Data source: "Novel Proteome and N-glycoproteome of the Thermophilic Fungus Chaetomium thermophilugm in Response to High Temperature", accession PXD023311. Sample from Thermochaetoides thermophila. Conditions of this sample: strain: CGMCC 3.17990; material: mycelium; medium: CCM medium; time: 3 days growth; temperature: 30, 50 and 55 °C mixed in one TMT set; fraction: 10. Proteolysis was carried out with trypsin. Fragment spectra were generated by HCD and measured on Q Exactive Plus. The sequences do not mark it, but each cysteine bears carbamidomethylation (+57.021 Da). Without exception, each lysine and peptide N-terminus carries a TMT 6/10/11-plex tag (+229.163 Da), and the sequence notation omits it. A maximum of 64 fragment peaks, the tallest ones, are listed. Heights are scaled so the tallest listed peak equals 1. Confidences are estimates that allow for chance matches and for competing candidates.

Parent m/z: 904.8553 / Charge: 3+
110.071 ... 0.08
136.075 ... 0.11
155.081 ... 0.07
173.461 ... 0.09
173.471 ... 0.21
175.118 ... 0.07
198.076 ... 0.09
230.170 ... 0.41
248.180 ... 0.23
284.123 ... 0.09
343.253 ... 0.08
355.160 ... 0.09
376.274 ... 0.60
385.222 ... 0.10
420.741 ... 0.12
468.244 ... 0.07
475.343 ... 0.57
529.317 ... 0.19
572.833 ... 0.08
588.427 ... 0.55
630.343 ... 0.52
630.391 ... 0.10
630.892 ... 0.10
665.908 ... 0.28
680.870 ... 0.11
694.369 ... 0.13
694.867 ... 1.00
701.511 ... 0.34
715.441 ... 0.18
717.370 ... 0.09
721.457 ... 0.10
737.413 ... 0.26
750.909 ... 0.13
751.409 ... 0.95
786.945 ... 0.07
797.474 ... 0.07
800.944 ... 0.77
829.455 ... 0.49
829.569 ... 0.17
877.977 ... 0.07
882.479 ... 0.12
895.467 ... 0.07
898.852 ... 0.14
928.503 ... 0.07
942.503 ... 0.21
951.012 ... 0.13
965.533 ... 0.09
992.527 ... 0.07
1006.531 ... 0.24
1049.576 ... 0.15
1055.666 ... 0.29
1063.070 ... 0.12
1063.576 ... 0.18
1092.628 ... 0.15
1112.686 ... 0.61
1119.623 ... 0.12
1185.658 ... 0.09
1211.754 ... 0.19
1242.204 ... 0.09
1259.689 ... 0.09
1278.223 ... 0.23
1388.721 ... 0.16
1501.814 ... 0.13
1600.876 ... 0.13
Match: LADKEEDEIVGPEQLIVK (prob. 0.99)
Molecular formula: C113[13C]12H209N24[15N]3O38; Calculated monoisotopic mass: 2711.5565 Da; Matched intensity: 73%; Cleavages seen: 14 of 17; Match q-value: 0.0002; Precursor neutral mass: 2711.544 Da; Residues the ladder does not order: A2-D3, K4-E6
Assigned peaks:
376.274 → y1 +K
475.343 → y2 +V
588.427 → y3 +I
701.511 → y4 +L
829.569 → y5 +Q
1055.666 → y7 +PE
1112.686 → y8 +G
1211.754 → y9 +V
1092.628 → y15 2+
1185.658 → y17 2+ +AD
343.253 → b1 +L
529.317 → b3 +AD
572.833 → b6 2+ +KEE
1259.689 → b7 +D
630.343 → b7 2+
1388.721 → b8 +E
694.867 → b8 2+
1501.814 → b9 +I
751.409 → b9 2+
1600.876 → b10 +V
800.944 → b10 2+
829.455 → b11 2+ +G
877.977 → b12 2+ +P
942.503 → b13 2+ +E
1006.531 → b14 2+ +Q
1063.070 → b15 2+ +L
1119.623 → b16 2+ +I
898.852 → p-H2O 3+
155.081 → int GP
284.123 → int GPE
355.160 → int PEQ
468.244 → int PEQL
230.170 → cleaved tag
1063.576 → b15 2+ isotope